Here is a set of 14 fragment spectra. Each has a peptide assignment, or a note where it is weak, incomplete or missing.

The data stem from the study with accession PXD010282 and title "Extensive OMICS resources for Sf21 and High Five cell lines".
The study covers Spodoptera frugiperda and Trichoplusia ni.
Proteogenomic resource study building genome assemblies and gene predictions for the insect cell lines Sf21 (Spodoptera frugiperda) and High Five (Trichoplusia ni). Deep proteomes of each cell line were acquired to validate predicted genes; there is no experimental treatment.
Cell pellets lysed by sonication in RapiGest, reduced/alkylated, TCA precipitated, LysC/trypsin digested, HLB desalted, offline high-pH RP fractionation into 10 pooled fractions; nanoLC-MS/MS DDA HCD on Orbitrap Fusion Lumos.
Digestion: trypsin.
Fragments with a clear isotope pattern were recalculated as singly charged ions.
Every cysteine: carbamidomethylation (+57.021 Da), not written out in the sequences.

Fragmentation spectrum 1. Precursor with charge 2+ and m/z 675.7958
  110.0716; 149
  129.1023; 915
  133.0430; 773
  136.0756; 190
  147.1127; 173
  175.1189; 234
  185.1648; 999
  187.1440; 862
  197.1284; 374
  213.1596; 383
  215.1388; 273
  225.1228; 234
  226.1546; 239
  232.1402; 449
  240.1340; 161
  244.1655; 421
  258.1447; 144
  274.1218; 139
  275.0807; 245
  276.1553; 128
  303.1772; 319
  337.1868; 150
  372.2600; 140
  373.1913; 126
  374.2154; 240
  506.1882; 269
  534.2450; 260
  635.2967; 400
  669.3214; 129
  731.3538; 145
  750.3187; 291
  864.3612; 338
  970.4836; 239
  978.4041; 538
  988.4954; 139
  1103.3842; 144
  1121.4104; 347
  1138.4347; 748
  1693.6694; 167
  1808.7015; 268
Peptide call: VLCNNDTCAAGR
Reliability: secure
Also possible: none in contention
Modifications: only the fixed ones | Molecular formula: C51H87N19O20S2 | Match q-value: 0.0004 | Precursor neutral mass: 1349.577 Da
Assignments:
- y(1), 175.1189
- y(2), 232.1402
- y(3), 303.1772
- y(4), 374.2154
- y(5), 534.2450
- y(6), 635.2967
- y(7), 750.3187
- y(8), 864.3612
- y(9), 978.4041
- y(10), 1138.4347
- b(2), 213.1596
- b(3), 373.1913
- y(10)-NH3, 1121.4104
- a(2), 185.1648
- int. LC, 274.1218
- int. CN, 275.0807
- imm. C(cam), 133.0430

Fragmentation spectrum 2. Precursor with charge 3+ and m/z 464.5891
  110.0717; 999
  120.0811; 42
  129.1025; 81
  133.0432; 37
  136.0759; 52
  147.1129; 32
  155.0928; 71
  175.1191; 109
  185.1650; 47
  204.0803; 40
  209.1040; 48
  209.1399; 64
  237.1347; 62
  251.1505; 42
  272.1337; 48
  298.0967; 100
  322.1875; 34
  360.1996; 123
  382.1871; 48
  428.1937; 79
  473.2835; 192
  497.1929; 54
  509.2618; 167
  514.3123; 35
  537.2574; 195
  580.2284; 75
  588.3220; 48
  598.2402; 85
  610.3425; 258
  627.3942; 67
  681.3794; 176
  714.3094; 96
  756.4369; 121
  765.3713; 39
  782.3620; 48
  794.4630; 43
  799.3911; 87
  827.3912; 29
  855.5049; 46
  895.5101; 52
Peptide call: HVYHVELNRPK
Reliability: secure
Also possible: none in contention
Modifications: none | Molecular formula: C63H98N20O16 | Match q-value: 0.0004 | Species: Spodoptera frugiperda | Precursor neutral mass: 1390.745 Da
Assignments:
- y(1), 147.1129
- y(4), 514.3123
- y(5), 627.3942
- y(6), 756.4369
- y(7), 855.5049
- b(2), 237.1347
- b(4), 537.2574
- b(6), 765.3713
- y(1)-H2O, 129.1025
- b(3)-H2O, 382.1871
- a(2), 209.1399
- a(4), 509.2618
- imm. H, 110.0717
- imm. Y, 136.0759

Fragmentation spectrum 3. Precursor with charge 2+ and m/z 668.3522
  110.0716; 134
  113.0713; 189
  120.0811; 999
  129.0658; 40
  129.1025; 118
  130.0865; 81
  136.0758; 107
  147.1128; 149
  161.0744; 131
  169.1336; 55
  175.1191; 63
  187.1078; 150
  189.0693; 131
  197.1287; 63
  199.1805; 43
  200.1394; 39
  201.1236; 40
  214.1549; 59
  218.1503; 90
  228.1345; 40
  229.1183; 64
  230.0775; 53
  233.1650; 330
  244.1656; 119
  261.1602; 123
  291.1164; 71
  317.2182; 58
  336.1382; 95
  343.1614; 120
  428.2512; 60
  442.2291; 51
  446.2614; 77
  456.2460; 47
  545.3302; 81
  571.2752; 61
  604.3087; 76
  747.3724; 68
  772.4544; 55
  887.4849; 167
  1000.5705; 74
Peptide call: GMFIDNIVEVAK
Reliability: secure
Also possible: none in contention
Modifications: none | Molecular formula: C60H98N14O18S | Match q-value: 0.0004 | Precursor neutral mass: 1334.690 Da
Assignments:
- y(1), 147.1128
- y(2), 218.1503
- y(3), 317.2182
- y(4), 446.2614
- y(5), 545.3302
- y(7), 772.4544
- y(8), 887.4849
- y(9), 1000.5705
- b(2), 189.0693
- b(3), 336.1382
- y(1)-H2O, 129.1025
- y(1)-NH3, 130.0865
- y(2)-H2O, 200.1394
- y(2)-NH3, 201.1236
- y(4)-H2O, 428.2512
- a(2), 161.0744
- int. NI, 228.1345
- int. ID, 229.1183
- int. DN, 230.0775
- int. FI-CO, 233.1650
- int. FI, 261.1602
- int. IDN, 343.1614
- int. DNIV, 442.2291
- int. IDNI, 456.2460
- imm. F, 120.0811

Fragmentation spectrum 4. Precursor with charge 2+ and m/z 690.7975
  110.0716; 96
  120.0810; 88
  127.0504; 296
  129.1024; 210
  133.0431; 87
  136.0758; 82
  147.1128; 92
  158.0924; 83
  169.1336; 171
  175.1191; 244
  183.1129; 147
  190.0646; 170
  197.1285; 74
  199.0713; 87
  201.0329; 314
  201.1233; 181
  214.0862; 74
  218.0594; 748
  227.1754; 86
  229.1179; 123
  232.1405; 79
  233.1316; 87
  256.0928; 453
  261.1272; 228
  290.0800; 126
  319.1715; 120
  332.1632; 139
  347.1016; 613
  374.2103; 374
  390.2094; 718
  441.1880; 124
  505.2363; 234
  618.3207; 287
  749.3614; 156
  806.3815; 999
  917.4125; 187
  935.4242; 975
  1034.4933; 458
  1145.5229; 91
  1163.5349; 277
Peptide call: GCEVEGMLDASGR
Reliability: secure
Also possible: none in contention
Modifications: only the fixed ones | Molecular formula: C53H89N17O22S2 | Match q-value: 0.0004 | Precursor neutral mass: 1379.580 Da
Assignments:
- y(1), 175.1191
- y(2), 232.1405
- y(3), 319.1715
- y(4), 390.2094
- y(5), 505.2363
- y(6), 618.3207
- y(7), 749.3614
- y(8), 806.3815
- y(9), 935.4242
- y(10), 1034.4933
- y(11), 1163.5349
- b(2), 218.0594
- b(3), 347.1016
- y(1)-NH3, 158.0924
- y(9)-H2O, 917.4125
- y(11)-H2O, 1145.5229
- a(2), 190.0646
- int. EV-CO, 201.1233
- int. EV, 229.1179
- int. CE, 290.0800
- imm. C(cam), 133.0431

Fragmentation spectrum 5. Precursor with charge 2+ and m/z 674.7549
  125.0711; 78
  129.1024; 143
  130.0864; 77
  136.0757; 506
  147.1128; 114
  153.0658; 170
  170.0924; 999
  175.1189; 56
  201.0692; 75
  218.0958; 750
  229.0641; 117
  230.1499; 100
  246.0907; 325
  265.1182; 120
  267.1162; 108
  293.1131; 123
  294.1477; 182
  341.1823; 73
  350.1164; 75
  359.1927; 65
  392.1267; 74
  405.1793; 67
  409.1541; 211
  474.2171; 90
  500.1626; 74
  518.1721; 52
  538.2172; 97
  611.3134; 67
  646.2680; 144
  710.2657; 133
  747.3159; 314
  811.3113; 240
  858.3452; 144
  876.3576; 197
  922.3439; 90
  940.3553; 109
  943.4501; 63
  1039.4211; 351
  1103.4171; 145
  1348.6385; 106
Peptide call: NMYETGDDEM[Oxidation]K
Reliability: secure
Also possible: none in contention
Modifications: oxidation on M10 | Molecular formula: C53H81N13O24S2 | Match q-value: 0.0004 | Species: Spodoptera frugiperda | Precursor neutral mass: 1347.495 Da
Assignments:
- y(1), 147.1128
- y(2), 294.1477
- y(4), 538.2172
- y(6), 710.2657
- y(7), 811.3113
- y(8), 940.3553
- y(9), 1103.4171
- b(2), 246.0907
- b(3), 409.1541
- y(1)-H2O, 129.1024
- y(1)-NH3, 130.0864
- y(2)-CH4SO, 230.1499
- y(3)-CH4SO, 359.1927
- y(3)-H2O, 405.1793
- y(4)-CH4SO, 474.2171
- y(6)-CH4SO, 646.2680
- y(7)-CH4SO, 747.3159
- y(8)-CH4SO, 876.3576
- y(8)-H2O, 922.3439
- y(9)-CH4SO, 1039.4211
- b(2)-NH3, 229.0641
- b(3)-NH3, 392.1267
- a(2), 218.0958
- int. YE-CO, 265.1182
- int. YE, 293.1131
- imm. Y, 136.0757

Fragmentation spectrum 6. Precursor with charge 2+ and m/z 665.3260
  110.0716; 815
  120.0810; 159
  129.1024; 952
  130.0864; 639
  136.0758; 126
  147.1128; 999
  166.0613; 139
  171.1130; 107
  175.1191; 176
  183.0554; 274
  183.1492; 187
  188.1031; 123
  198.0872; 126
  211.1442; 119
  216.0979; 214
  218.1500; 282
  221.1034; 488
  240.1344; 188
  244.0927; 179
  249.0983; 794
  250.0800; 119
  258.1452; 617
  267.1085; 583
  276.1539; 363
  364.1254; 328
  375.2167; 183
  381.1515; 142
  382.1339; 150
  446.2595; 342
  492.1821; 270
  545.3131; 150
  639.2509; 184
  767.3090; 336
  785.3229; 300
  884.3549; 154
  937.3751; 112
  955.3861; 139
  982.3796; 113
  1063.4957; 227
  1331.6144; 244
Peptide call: EHDQFQVAVEK
Reliability: secure
Also possible: none in contention
Modifications: none | Molecular formula: C58H88N16O20 | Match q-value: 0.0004 | Precursor neutral mass: 1328.637 Da
Assignments:
- y(1), 147.1128
- y(2), 276.1539
- y(3), 375.2167
- y(4), 446.2595
- b(2), 267.1085
- b(3), 382.1339
- b(6), 785.3229
- y(1)-H2O, 129.1024
- y(1)-NH3, 130.0864
- y(2)-H2O, 258.1452
- b(2)-H2O, 249.0983
- b(3)-H2O, 364.1254
- b(4)-H2O, 492.1821
- b(5)-H2O, 639.2509
- b(6)-H2O, 767.3090
- int. VA, 171.1130
- int. DQ-CO, 216.0979
- int. DQ, 244.0927
- int. HDQ, 381.1515
- imm. H, 110.0716
- imm. F, 120.0810

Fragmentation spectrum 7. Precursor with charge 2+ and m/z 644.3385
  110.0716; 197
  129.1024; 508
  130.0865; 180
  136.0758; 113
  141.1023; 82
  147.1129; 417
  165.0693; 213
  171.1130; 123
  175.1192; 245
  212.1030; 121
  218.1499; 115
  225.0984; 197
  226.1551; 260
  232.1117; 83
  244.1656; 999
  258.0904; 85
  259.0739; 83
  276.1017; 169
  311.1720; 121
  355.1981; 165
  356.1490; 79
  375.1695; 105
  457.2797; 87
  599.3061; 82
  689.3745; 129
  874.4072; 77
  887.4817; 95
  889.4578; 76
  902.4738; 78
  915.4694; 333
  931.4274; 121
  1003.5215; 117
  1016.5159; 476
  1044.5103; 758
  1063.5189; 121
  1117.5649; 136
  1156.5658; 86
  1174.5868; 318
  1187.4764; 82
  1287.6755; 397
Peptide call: LGNTFRPEEPK
Reliability: secure
Also possible: none in contention
Modifications: none | Molecular formula: C57H90N16O18 | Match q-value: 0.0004 | Precursor neutral mass: 1286.662 Da
Assignments:
- y(1), 147.1129
- y(2), 244.1656
- y(5), 599.3061
- y(7), 902.4738
- y(8), 1003.5215
- y(9), 1117.5649
- y(10), 1174.5868
- b(2), 171.1130
- b(6), 689.3745
- b(8), 915.4694
- b(9), 1044.5103
- y(1)-H2O, 129.1024
- y(1)-NH3, 130.0865
- y(2)-H2O, 226.1551
- y(3)-H2O, 355.1981
- y(10)-H2O, 1156.5658
- a(9), 1016.5159
- parent, 1287.6755

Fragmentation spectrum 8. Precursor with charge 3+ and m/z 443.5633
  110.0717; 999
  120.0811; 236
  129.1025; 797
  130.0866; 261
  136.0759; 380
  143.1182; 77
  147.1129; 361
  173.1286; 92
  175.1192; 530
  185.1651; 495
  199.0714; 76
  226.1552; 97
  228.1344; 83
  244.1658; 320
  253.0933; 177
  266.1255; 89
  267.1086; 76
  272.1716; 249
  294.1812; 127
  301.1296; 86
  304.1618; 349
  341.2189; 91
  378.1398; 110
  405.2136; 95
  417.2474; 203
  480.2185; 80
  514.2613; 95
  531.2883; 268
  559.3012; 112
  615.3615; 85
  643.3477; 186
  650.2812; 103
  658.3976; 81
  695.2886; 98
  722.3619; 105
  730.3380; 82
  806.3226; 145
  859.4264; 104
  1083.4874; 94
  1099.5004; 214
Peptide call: LVQEHYHQFK
Reliability: secure
Also possible: none in contention
Modifications: none | Molecular formula: C62H89N17O16 | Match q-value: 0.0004 | Precursor neutral mass: 1327.668 Da
Assignments:
- y(1), 147.1129
- y(2), 294.1812
- y(4), 559.3012
- y(5), 722.3619
- y(6), 859.4264
- b(3), 341.2189
- b(5)²⁺, 304.1618
- y(1)-H2O, 129.1025
- y(1)-NH3, 130.0866
- y(3)-NH3, 405.2136
- y(8)-NH3, 1099.5004
- a(2), 185.1651
- int. VQ, 228.1344
- int. HQ, 266.1255
- int. EH, 267.1086
- int. HY, 301.1296
- imm. H, 110.0717
- imm. F, 120.0811
- imm. Y, 136.0759

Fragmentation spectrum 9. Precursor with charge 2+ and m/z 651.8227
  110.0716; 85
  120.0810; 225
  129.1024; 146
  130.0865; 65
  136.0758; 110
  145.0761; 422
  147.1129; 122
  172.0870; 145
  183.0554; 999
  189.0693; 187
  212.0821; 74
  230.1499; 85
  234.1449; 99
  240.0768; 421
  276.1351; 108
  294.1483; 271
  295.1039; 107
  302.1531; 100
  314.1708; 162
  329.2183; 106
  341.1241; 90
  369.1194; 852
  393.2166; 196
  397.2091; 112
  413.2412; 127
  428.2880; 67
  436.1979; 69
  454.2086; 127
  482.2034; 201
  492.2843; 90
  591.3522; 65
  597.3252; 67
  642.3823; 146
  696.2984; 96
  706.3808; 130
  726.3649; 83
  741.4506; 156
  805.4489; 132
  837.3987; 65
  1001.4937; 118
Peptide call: MGIFQESLYSK
Reliability: secure
Also possible: none in contention
Modifications: none | Molecular formula: C59H91N13O18S | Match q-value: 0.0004 | Precursor neutral mass: 1301.631 Da
Assignments:
- y(1), 147.1129
- y(2), 234.1449
- y(3), 397.2091
- y(5), 597.3252
- y(6), 726.3649
- y(8), 1001.4937
- b(2), 189.0693
- b(3), 302.1531
- y(1)-H2O, 129.1024
- y(1)-NH3, 130.0865
- y(4)-H2O, 492.2843
- y(7)-NH3, 837.3987
- imm. F, 120.0810
- imm. Y, 136.0758

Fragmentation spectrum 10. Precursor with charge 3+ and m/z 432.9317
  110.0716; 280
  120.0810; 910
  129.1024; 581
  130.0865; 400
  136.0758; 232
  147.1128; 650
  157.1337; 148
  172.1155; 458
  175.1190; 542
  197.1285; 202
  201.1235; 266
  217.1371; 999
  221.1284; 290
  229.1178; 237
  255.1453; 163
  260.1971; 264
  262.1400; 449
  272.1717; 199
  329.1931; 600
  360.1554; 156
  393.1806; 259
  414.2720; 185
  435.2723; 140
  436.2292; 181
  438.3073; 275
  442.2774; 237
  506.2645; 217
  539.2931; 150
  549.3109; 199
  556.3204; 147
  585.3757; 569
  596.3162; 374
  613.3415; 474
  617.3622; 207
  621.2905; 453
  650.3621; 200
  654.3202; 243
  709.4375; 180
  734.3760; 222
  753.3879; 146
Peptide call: KPVIFVGNLGPR
Reliability: secure
Also possible: none in contention
Modifications: none | Molecular formula: C61H101N17O14 | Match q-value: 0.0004 | Precursor neutral mass: 1295.773 Da
Assignments:
- y(1), 175.1190
- y(2), 272.1717
- y(3), 329.1931
- y(4), 442.2774
- y(5), 556.3204
- y(6), 613.3415
- b(4), 438.3073
- b(5), 585.3757
- y(2)-NH3, 255.1453
- y(5)-NH3, 539.2931
- y(6)-NH3, 596.3162
- imm. F, 120.0810

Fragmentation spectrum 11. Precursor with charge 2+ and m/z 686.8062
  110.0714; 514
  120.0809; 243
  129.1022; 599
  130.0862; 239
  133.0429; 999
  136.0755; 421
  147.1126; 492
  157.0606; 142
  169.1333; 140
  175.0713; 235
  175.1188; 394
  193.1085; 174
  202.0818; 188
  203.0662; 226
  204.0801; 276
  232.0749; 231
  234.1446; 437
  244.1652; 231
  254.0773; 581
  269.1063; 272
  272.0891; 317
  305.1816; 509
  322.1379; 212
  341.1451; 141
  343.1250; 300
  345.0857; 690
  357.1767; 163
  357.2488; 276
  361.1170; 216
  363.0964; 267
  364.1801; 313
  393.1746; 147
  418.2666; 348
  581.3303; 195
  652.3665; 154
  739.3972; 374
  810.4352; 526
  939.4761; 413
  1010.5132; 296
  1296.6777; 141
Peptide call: DSCAEASAYLASK
Reliability: secure
Also possible: none in contention
Modifications: only the fixed ones | Molecular formula: C56H89N15O23S | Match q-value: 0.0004 | Precursor neutral mass: 1371.598 Da
Assignments:
- y(1), 147.1126
- y(2), 234.1446
- y(3), 305.1816
- y(4), 418.2666
- y(5), 581.3303
- y(6), 652.3665
- y(7), 739.3972
- y(8), 810.4352
- y(9), 939.4761
- y(10), 1010.5132
- b(2), 203.0662
- b(3), 363.0964
- y(1)-H2O, 129.1022
- y(1)-NH3, 130.0862
- b(3)-H2O, 345.0857
- a(2), 175.0713
- int. CA-CO, 204.0801
- int. CA, 232.0749
- int. SAY, 322.1379
- int. CAE, 361.1170
- int. ASAY, 393.1746
- imm. C(cam), 133.0429
- imm. Y, 136.0755

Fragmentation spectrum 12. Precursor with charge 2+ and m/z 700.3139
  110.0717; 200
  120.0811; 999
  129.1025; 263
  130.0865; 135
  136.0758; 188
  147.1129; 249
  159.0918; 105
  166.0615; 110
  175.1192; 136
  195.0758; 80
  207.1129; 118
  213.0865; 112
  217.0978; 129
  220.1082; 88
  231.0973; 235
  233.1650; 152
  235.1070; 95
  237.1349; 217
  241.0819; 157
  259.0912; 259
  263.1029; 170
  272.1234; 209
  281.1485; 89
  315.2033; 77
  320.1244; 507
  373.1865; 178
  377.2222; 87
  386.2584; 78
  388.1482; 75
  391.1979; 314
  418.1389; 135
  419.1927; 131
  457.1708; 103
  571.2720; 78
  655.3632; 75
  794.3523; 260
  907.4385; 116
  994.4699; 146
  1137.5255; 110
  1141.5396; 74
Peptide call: EEFSLCQEMVK
Reliability: secure
Also possible: none in contention
Modifications: only the fixed ones | Molecular formula: C59H94N14O21S2 | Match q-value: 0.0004 | Precursor neutral mass: 1398.613 Da
Assignments:
- y(1), 147.1129
- y(3), 377.2222
- y(6), 794.3523
- y(7), 907.4385
- y(8), 994.4699
- y(9), 1141.5396
- y(9)²⁺, 571.2720
- b(2), 259.0912
- y(1)-H2O, 129.1025
- y(1)-NH3, 130.0865
- b(2)-H2O, 241.0819
- b(3)-H2O, 388.1482
- a(2), 231.0973
- int. FS-CO, 207.1129
- int. FS-H2O, 217.0978
- int. FS, 235.1070
- int. CQE, 418.1389
- imm. F, 120.0811

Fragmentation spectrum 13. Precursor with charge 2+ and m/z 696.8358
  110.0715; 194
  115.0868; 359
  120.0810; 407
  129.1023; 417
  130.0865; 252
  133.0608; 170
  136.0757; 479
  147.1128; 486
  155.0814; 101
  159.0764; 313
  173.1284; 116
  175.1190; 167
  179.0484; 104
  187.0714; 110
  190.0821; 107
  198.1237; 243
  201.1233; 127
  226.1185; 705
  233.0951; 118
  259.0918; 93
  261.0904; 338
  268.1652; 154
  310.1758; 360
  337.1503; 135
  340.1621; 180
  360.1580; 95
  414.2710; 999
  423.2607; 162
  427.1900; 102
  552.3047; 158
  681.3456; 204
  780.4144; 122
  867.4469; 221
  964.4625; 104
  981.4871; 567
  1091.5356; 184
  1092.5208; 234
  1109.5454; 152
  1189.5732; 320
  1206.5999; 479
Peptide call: DAPQNSVEELYK
Reliability: secure
Also possible: none in contention
Modifications: none | Molecular formula: C60H93N15O23 | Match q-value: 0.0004 | Precursor neutral mass: 1391.657 Da
Assignments:
- y(1), 147.1128
- y(2), 310.1758
- y(3), 423.2607
- y(4), 552.3047
- y(5), 681.3456
- y(6), 780.4144
- y(7), 867.4469
- y(8), 981.4871
- y(9), 1109.5454
- y(10), 1206.5999
- b(2), 187.0714
- y(1)-H2O, 129.1023
- y(1)-NH3, 130.0865
- y(8)-NH3, 964.4625
- y(9)-H2O, 1091.5356
- y(9)-NH3, 1092.5208
- y(10)-NH3, 1189.5732
- a(2), 159.0764
- int. PQ-CO, 198.1237
- int. PQ, 226.1185
- int. EE, 259.0918
- int. PQN, 340.1621
- imm. Y, 136.0757

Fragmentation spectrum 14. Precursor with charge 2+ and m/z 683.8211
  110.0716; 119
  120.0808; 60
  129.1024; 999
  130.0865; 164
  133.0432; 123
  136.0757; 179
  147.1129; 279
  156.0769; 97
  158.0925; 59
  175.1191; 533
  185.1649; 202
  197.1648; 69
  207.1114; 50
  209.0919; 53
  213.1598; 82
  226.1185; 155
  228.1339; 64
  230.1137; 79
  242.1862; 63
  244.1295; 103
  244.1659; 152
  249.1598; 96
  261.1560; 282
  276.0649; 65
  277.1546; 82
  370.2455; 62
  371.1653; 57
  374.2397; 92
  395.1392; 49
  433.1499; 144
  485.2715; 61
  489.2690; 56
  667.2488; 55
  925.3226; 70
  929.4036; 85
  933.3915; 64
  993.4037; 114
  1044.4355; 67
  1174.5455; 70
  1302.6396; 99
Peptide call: KLQDM[Oxidation]MDDINK
Reliability: uncertain
Also possible: KLQDMM[Oxidation]DDINK - uncertain
The doubt is over which residue is modified.
Precursor neutral mass: 1365.628 Da
Assignments (top candidate):
- y(1), 147.1129
- y(2), 261.1560
- y(3), 374.2397
- y(4), 489.2690
- b(2), 242.1862
- b(3), 370.2455
- b(4), 485.2715
- b(8), 993.4037
- y(1)-H2O, 129.1024
- y(1)-NH3, 130.0865
- y(2)-NH3, 244.1295
- y(10)-CH4SO, 1174.5455
- b(8)-CH4SO, 929.4036